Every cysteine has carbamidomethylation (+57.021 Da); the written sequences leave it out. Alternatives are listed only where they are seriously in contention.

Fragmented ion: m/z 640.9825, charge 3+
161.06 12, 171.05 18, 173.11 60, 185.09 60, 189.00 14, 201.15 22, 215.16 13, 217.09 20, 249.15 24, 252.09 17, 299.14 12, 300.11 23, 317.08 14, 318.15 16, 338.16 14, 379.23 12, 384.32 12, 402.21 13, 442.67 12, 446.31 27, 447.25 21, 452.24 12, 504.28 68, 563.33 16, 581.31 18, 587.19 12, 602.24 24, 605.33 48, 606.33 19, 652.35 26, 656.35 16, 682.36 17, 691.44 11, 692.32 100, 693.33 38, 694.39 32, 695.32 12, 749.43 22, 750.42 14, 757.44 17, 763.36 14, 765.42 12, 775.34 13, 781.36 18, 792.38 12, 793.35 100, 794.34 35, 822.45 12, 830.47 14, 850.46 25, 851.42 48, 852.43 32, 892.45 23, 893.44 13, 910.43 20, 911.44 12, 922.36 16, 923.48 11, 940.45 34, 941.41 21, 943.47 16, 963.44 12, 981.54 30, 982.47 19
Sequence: SLDK[Label:13C(6)15N(2)]EISEAFTSTGFDR[Label:13C(6)15N(4)] 0.99
Modified residues: a heavy SILAC label on K4 and a heavy SILAC label on R17
Source protein: Bcl-2-like protein 13 (BCL2L13, Q9BXK5)
Protein positions: 69-85
Protein's organism: Homo sapiens
Measured neutral mass: 1919.926 Da
Marked peaks:
- 173.11: a2
- 185.09: y1
- 201.15: b2
- 300.11: y2
- 447.25: y3
- 452.24: b4
- 504.28: y4
- 563.33: b5-H2O
- 581.31: b5
- 605.33: y5
- 606.33: y5 iso1
- 692.32: y6
- 693.33: y6 iso1
- 775.34: y7-H2O
- 781.36: b7
- 793.35: y7
- 794.34: y7 iso1
- 892.45: b8-H2O
- 893.44: b8-H2O iso1
- 910.43: b8
- 911.44: b8 iso1
- 940.45: y8
- 941.41: y8 iso1
- 981.54: b9
- 982.47: b9 iso1

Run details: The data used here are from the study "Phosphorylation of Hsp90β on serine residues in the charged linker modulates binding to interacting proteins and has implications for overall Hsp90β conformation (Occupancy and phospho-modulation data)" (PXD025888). The origin of the sample is Homo sapiens. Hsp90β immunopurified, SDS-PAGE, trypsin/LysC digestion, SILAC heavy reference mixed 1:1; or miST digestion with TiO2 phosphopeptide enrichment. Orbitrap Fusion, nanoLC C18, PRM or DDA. The peptides were measured on Orbitrap Fusion. Low-resolution MS/MS; allow 0.5 m/z on fragment masses.